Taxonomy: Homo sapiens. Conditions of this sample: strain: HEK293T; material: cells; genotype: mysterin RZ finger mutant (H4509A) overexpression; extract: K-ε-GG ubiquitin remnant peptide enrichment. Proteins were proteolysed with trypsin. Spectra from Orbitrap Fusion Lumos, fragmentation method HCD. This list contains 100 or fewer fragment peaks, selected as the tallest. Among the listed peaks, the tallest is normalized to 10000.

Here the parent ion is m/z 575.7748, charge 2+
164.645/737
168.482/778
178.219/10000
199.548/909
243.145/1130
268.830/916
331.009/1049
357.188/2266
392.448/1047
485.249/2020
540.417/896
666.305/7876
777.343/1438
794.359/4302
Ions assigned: 666.305 = y5, 794.359 = y6 +Q, 357.188 = b2 +NK[GG], 485.249 = b3 +Q, 777.343 = y6-NH3
Candidate: NK[GG]QPFSC[Carbamidomethyl]R (confidence 0.90)
PTMs: a diglycine remnant of ubiquitin on K2 and carbamidomethylation on C7
Chemical formula: C47H75N17O15S
Calculated mass: 1149.5349 Da
Explained intensity: 51%
Bond coverage: 2 of 7
Organism: Homo sapiens
Measured neutral mass: 1149.535 Da
Order not fixed by the main ion series: N1-K2, P4-R8